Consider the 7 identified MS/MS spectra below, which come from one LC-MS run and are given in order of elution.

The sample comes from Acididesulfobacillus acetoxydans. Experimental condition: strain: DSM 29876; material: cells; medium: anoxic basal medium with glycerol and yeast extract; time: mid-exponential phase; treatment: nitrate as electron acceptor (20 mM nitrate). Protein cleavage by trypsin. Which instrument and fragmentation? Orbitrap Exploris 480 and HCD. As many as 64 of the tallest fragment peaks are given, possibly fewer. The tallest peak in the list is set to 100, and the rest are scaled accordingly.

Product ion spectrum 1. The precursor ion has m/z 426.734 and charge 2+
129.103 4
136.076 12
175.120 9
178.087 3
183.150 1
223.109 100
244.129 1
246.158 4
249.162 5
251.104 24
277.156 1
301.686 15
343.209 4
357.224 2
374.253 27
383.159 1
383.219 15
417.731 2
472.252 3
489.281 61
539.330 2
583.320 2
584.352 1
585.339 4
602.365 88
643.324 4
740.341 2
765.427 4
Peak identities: y1 175.120, y2 246.158, y3 374.253, y4 489.281, y5 602.365, y5^2 301.686, y6 765.427, y6^2 383.219, b2 251.104, y3-17 357.224, y4-17 472.252, y5-18 584.352, y5-17 585.339, a2 223.109, precursor-18^2 417.731, int. DK 244.129, int. YI-28 249.162, int. YI 277.156, imm(Y) 136.076
Peptide call: SYIDKAR, probability 0.99
Chemical formula: C37H61N11O12
Cleavages seen: 6 of 6
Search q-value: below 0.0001
Residues the ladder does not order: none

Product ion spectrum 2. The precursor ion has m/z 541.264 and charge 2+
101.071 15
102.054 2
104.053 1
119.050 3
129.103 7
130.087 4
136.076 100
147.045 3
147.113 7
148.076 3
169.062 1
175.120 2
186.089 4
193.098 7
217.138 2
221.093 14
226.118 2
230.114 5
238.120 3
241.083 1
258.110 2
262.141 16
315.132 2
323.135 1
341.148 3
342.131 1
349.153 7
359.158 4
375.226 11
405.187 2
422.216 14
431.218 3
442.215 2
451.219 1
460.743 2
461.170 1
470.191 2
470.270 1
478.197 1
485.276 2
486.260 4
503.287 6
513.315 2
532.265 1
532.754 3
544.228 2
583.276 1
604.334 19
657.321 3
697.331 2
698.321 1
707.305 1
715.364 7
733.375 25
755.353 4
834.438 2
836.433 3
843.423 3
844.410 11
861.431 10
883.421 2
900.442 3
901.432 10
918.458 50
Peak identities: y1 147.113, y2 262.141, y3 375.226, y4 503.287, y5 604.334, y6 733.375, y7 861.431, y7^2 431.218, y8 918.458, b2 221.093, b3 349.153, b4 478.197, b6 707.305, y1-18 129.103, y1-17 130.087, y4-18 485.276, y4-17 486.260, y6-18 715.364, y7-18 843.423, y7-17 844.410, y7-18^2 422.216, y8-18 900.442, y8-17 901.432, y8-17^2 451.219, b4-17 461.170, a2 193.098, precursor-18^2 532.265, precursor-17^2 532.754, int. GQ 186.089, int. TQ 230.114, int. QE 258.110, int. GQE 315.132, int. QET-18 341.148, int. QET 359.158, imm(Q) 101.071, imm(E) 102.054, imm(Y) 136.076
Peptide call: YGQETQIDK, probability 0.99
Chemical formula: C46H72N12O18
Cleavages seen: 8 of 8
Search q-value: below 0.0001
Residues the ladder does not order: none

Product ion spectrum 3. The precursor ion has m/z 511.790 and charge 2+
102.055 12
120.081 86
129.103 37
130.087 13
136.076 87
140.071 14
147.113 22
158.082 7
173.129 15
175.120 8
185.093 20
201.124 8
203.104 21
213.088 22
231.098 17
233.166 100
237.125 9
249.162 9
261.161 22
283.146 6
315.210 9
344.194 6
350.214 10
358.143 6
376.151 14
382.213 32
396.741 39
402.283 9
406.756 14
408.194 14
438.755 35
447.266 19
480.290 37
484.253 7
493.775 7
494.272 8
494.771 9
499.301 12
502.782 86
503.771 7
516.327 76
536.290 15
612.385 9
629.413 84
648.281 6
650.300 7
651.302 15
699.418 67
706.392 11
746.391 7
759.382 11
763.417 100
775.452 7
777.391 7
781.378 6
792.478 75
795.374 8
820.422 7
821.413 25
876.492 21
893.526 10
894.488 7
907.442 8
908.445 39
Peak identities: y1 147.113, y3 402.283, y4 516.327, y5 629.413, y5^2 315.210, y6 792.478, y6^2 396.741, y7 893.526, y7^2 447.266, b2 231.098, b6 777.391, y1-18 129.103, y1-17 130.087, y4-17 499.301, y5-17 612.385, y6-17 775.452, y7-17 876.492, y7-17^2 438.755, b2-18 213.088, b3-18 376.151, b6-18 759.382, a1 102.055, a2 203.104, precursor-18^2 502.782, imm(Y) 136.076
Peptide call: ETYLNRVK, probability 0.99
Chemical formula: C45H75N13O14
Cleavages seen: 7 of 7
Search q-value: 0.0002
Residues the ladder does not order: none

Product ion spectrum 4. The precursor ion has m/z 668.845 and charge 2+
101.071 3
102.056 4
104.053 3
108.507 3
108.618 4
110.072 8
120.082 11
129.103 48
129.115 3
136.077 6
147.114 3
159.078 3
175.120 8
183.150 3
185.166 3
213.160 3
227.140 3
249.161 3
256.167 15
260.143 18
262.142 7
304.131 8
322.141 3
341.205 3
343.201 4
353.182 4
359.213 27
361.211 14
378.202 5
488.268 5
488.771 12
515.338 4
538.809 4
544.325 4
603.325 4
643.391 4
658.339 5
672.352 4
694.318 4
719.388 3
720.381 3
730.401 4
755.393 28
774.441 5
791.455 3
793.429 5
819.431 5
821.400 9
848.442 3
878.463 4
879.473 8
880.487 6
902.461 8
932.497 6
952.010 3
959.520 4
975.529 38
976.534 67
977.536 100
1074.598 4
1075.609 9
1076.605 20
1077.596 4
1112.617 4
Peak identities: y1 175.120, y6 658.339, y7 755.393, y7^2 378.202, y8 902.461, b2 159.078, b3 322.141, b3-18 304.131, imm(M) 104.053, imm(F) 120.082, imm(R) 129.115, imm(Y) 136.077
Peptide call: GTYIFPPAPSMR, probability 0.90
Chemical formula: C62H93N15O16S
Cleavages seen: 6 of 11
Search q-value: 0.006
Residues the ladder does not order: G1-T2, P7-M11
Another precursor seems to contribute: MKVPSFELQVR/2 at m/z 667.37, with b2 260.143, b3 359.213, y4 515.338, b8 932.497, y8 975.529, y9 1074.598

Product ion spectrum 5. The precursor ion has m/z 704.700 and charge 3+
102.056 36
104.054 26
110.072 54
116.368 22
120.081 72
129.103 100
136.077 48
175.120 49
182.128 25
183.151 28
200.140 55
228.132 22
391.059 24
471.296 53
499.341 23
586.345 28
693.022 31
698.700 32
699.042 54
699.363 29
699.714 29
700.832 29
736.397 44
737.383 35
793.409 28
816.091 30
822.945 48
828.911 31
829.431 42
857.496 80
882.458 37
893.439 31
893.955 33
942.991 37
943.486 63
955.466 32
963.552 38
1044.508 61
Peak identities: y1 175.120, y6 736.397, y14^2 793.409, y15^2 828.911, y16^2 893.439, y17^2 942.991, b2 228.132, a2 200.140, precursor-18^3 698.700, imm(E) 102.056, imm(H) 110.072, imm(F) 120.081, y17^2 M+1 943.486
Peptide call: QVVEALEDGAHNIFTLAER, probability 0.90
Chemical formula: C92H146N26O31
Cleavages seen: 6 of 18
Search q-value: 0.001
Residues the ladder does not order: Q1-V2, L6-I13, F14-E18

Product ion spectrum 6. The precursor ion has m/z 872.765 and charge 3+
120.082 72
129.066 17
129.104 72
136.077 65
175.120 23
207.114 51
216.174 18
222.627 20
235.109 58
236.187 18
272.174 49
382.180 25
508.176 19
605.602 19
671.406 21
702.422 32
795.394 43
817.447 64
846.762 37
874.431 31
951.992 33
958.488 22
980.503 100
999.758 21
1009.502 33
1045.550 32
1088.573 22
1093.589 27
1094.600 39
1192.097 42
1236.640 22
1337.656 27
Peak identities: y1 175.120, y6 702.422, y7 817.447, y8 980.503, y9 1093.589, y11 1337.656, b2 235.109, b3 382.180, y15-17^2 874.431, a2 207.114, imm(F) 120.082, imm(Y) 136.077
Peptide call: YAFFADHEGKLDEIYDELVSVR, probability 0.90
Chemical formula: C120H174N28O38
Cleavages seen: 8 of 21
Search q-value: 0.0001
Residues the ladder does not order: Y1-A2, F4-L11, D12-E13, E17-V21

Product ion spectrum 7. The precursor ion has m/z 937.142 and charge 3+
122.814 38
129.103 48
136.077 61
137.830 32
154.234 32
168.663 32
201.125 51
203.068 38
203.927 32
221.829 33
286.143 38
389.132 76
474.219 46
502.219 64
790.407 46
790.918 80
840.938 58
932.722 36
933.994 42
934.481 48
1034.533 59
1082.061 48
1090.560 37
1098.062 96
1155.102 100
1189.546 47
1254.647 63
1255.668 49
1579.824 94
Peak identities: y11 1254.647, y14 1579.824, y14^2 790.407, y15^2 840.938, y20^2 1098.062, b2 203.068, b4 389.132, b5 502.219, y1-18 129.103, y2-17 201.125, imm(Y) 136.077
Peptide call: DSEGILGASLWTPDLPYKDDIFGTAK, probability 0.90
Chemical formula: C128H193N29O42
Cleavages seen: 7 of 25
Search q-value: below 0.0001
Residues the ladder does not order: D1-S2, E3-G4, G7-W11, P13-L15, P16-K26